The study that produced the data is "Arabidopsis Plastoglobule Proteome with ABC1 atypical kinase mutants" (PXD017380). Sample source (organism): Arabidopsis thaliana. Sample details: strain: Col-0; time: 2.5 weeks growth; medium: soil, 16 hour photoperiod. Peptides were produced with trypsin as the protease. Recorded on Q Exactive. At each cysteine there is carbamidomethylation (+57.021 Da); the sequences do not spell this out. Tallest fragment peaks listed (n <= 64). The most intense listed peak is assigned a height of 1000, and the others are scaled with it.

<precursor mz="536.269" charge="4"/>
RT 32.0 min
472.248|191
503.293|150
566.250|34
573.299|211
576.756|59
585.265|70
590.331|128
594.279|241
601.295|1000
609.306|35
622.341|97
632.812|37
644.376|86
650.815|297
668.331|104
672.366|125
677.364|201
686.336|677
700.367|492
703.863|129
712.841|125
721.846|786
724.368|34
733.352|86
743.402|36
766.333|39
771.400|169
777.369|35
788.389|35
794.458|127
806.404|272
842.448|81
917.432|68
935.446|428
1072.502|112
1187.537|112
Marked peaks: 601.295 -> b5, 721.846 -> y13^2, 686.336 -> y12^2, 700.367 -> b6, 935.446 -> y8, 650.815 -> y11^2, 806.404 -> y7, 594.279 -> y10^2, 573.299 -> y5-NH3, 677.364 -> y6, 472.248 -> b4, 771.400 -> b7, 503.293 -> y4, 590.331 -> y5, 672.366 -> a6, 712.841 -> y13-H2O^2, 1187.537 -> y10, 1072.502 -> y9, 733.352 -> b13^2, 842.448 -> b8, 585.265 -> y10-H2O^2, 917.432 -> y8-H2O, 788.389 -> y7-H2O
Ranking:
- SRVEEVAALDHEESSSLQR [almost certain]
Mods: none; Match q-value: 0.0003; Stretches of unproven order: S1-E4, S16-R19